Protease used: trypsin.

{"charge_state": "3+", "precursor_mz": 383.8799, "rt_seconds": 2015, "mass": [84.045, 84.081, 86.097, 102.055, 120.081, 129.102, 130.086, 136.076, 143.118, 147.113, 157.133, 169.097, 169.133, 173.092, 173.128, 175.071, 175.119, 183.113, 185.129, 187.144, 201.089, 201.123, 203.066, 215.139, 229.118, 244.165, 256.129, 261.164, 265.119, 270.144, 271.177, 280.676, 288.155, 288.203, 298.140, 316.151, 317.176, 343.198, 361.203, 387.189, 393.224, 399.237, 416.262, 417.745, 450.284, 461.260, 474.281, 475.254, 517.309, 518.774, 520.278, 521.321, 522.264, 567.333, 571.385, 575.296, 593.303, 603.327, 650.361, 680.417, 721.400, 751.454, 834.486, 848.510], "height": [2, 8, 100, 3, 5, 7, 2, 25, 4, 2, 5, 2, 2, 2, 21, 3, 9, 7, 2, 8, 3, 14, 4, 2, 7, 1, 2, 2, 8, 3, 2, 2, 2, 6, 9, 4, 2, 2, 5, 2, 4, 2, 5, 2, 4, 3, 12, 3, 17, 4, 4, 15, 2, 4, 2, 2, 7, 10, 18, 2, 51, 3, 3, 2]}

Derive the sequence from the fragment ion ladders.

The neutral mass of the precursor (m/z 383.8799, 3+) is 1148.618 Da.

y ions: C-terminus first, starting mass water plus a proton (19.018):
y1 147.113: +128.095 = K
y3 450.284: +303.171 = perhaps F + R (order unknown)
y4 521.321: +71.037 = A
y5 650.361: +129.040 = E
y6 721.400: +71.039 = A
y7 834.486: +113.086 = L/I
Whole peptide (MH+) minus the last y ion: 315.14 = perhaps E + W (order unknown)

b ladder, starting at 1.007 for a proton, read from the N-terminus:
b2 229.118: +228.111 = perhaps D + L/I, or E + V, or M + P (order unknown)
b3 316.151: +87.033 = S

Putting the steps together: <gap 228.111>SLAEA<gap 303.171>K. This is not a full sequence. Read L as L or I.

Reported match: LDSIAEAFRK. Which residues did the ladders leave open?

Gap 228.111 -> LD (228.111)
Gap 303.171 -> FR (303.170)
Its calculated mass is 1148.619 Da, and the precursor gives 1148.618.

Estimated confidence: 99%
Fragment matches: y1 (147.113); y3 (450.284); y4 (521.321); y4^2 (261.164); y5 (650.361); y6 (721.400); y6^2 (361.203); y7 (834.486); y7^2 (417.745); y8^2 (461.260); y9^2 (518.774); b2 (229.118); b3 (316.151); y1-H2O (129.102); y1-NH3 (130.086); y5-NH3^2 (317.176); b3-H2O (298.140); a2 (201.123); a3 (288.155); internal IA-CO (157.133); internal DS-CO (175.071); internal IA (185.129); internal DS (203.066); internal DSIA (387.189); Imm-E-H2O (84.045); Imm-K-NH3 (84.081); Imm-L/I (86.097); Imm-E (102.055); Imm-F (120.081)
Further peaks fit a co-eluting peptide: TLSPAIAAHLR [z=3] - y1 (175.119); b2 (215.139); y2 (288.203); y5 (567.333); y6 (680.417); y7 (751.454); y8 (848.510)